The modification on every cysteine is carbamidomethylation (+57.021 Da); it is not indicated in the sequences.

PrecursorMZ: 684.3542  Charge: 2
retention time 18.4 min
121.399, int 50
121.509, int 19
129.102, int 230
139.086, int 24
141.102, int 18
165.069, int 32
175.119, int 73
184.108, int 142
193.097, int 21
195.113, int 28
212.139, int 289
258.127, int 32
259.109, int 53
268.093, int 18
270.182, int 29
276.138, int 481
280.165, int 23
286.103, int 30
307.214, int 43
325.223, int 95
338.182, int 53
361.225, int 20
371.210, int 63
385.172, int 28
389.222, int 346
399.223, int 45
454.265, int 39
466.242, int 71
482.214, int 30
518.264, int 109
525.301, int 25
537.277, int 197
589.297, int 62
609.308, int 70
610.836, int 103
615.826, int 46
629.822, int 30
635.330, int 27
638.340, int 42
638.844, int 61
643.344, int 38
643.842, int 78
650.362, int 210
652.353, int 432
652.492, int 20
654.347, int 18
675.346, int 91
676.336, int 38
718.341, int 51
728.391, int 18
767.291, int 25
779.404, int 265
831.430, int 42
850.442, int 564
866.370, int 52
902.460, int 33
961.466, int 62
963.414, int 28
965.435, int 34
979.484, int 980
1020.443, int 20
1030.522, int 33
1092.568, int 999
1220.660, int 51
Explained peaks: [(175.119, "y1"), (212.139, "b2-CH4SO"), (258.127, "b2-H2O"), (259.109, "b2-NH3"), (276.138, "b2"), (325.223, "b3-CH4SO"), (338.182, "y2"), (361.225, "a3"), (371.210, "b3-H2O"), (389.222, "b3"), (454.265, "b4-CH4SO"), (466.242, "y3"), (518.264, "b4"), (525.301, "b5-CH4SO"), (537.277, "y4"), (589.297, "b5"), (610.836, "y10 2+"), (650.362, "y5"), (652.353, "precursor-CH4SO 2+"), (654.347, "b6-CH4SO"), (675.346, "precursor-H2O 2+"), (718.341, "b6"), (779.404, "y6"), (831.430, "b7"), (850.442, "y7"), (902.460, "b8"), (961.466, "y8-H2O"), (979.484, "y8"), (1030.522, "b9"), (1092.568, "y9"), (1220.660, "y10")]
Best hit: M[+15.9949]KLEAEIAQYR, probability 0.99
Modifications: oxidation on M1
Bond coverage: 10 of 10
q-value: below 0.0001
Stretches of unproven order: none

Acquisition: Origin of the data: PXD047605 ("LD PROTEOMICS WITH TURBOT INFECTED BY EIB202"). organism=Scophthalmus maximus. Liver homogenised in sucrose buffer, lipid droplets purified by ultracentrifugation and washing, proteins extracted; 4D label-free LC-MS/MS on Q Exactive HF. The proteins were cleaved with trypsin. Run on Q Exactive HF, fragmented with HCD.